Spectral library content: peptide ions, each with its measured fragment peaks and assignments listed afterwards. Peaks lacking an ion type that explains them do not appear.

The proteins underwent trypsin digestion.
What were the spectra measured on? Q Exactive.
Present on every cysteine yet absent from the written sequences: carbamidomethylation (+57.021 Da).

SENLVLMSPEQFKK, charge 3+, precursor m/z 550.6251
m/z 102.056 intensiteit 13 "imm. E";
m/z 104.053 intensiteit 29 "imm. M";
m/z 120.081 intensiteit 18 "imm. F";
m/z 129.103 intensiteit 38 "y1-H2O";
m/z 130.087 intensiteit 8 "y1-NH3";
m/z 147.113 intensiteit 9 "y1";
m/z 185.165 intensiteit 35 "internal LV-CO";
m/z 189.087 intensiteit 87 "a2";
m/z 200.139 intensiteit 56 "internal NL-CO";
m/z 213.160 intensiteit 25 "internal LV";
m/z 217.082 intensiteit 57 "b2";
m/z 227.103 intensiteit 14 "internal PE";
m/z 228.134 intensiteit 40 "internal NL";
m/z 275.208 intensiteit 9 "y2";
m/z 276.170 intensiteit 8 "internal FK";
m/z 327.202 intensiteit 31 "internal NLV";
m/z 331.126 intensiteit 31 "b3";
m/z 355.161 intensiteit 41 "internal PEQ";
m/z 416.213 intensiteit 9 "a4";
m/z 422.277 intensiteit 13 "y3";
m/z 442.192 intensiteit 9 "internal SPEQ";
m/z 444.209 intensiteit 17 "b4";
m/z 502.229 intensiteit 13 "internal PEQF";
m/z 630.321 intensiteit 9 "internal PEQFK";
m/z 679.377 intensiteit 10 "y5";
m/z 776.430 intensiteit 100 "y6";
m/z 863.461 intensiteit 80 "y7";
m/z 994.501 intensiteit 55 "y8";
m/z 1107.586 intensiteit 24 "y9"
Probability: 0.99

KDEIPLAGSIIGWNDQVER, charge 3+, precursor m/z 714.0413
m/z 159.092 intensiteit 26 "imm. W";
m/z 175.120 intensiteit 26 "y1";
m/z 183.150 intensiteit 9 "internal IP-CO";
m/z 211.145 intensiteit 9 "internal IP";
m/z 229.119 intensiteit 7 "internal VE";
m/z 304.162 intensiteit 7 "y2";
m/z 386.204 intensiteit 8 "y3-NH3";
m/z 404.215 intensiteit 20 "b8-NH3^2";
m/z 426.237 intensiteit 7 "internal PLAGS";
m/z 486.257 intensiteit 16 "b4";
m/z 531.292 intensiteit 28 "y4";
m/z 646.317 intensiteit 13 "y5";
m/z 696.397 intensiteit 22 "b6";
m/z 760.361 intensiteit 32 "y6";
m/z 824.453 intensiteit 7 "b8";
m/z 893.478 intensiteit 21 "b9-H2O";
m/z 911.485 intensiteit 27 "b9";
m/z 946.439 intensiteit 26 "y7";
m/z 1003.461 intensiteit 100 "y8";
m/z 1024.568 intensiteit 13 "b10";
m/z 1116.547 intensiteit 33 "y9"
Probability: 0.99

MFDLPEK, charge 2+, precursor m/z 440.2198
m/z 104.054 intensiteit 66 "imm. M";
m/z 120.081 intensiteit 68 "imm. F";
m/z 129.103 intensiteit 71 "y1-H2O";
m/z 130.087 intensiteit 67 "y1-NH3";
m/z 147.113 intensiteit 100 "y1";
m/z 251.122 intensiteit 38 "a2";
m/z 258.145 intensiteit 13 "y2-H2O";
m/z 276.156 intensiteit 13 "y2";
m/z 373.210 intensiteit 88 "y3";
m/z 486.295 intensiteit 15 "y4"
Probability: 0.98

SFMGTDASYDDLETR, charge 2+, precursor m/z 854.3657
m/z 104.054 intensiteit 27 "imm. M";
m/z 120.081 intensiteit 36 "imm. F";
m/z 136.076 intensiteit 10 "imm. Y";
m/z 158.093 intensiteit 5 "y1-NH3";
m/z 159.077 intensiteit 7 "internal GT";
m/z 175.120 intensiteit 30 "y1";
m/z 189.069 intensiteit 8 "internal MG";
m/z 207.114 intensiteit 100 "a2";
m/z 215.140 intensiteit 13 "internal LE-CO";
m/z 235.108 intensiteit 37 "b2";
m/z 243.135 intensiteit 13 "internal LE";
m/z 276.168 intensiteit 32 "y2";
m/z 290.116 intensiteit 11 "internal MGT";
m/z 405.210 intensiteit 7 "y3";
m/z 518.296 intensiteit 33 "y4";
m/z 633.324 intensiteit 23 "y5";
m/z 748.346 intensiteit 10 "y6";
m/z 911.421 intensiteit 21 "y7";
m/z 998.438 intensiteit 45 "y8";
m/z 1069.478 intensiteit 36 "y9";
m/z 1184.507 intensiteit 27 "y10";
m/z 1285.557 intensiteit 6 "y11";
m/z 1342.585 intensiteit 32 "y12"
Probability: 0.99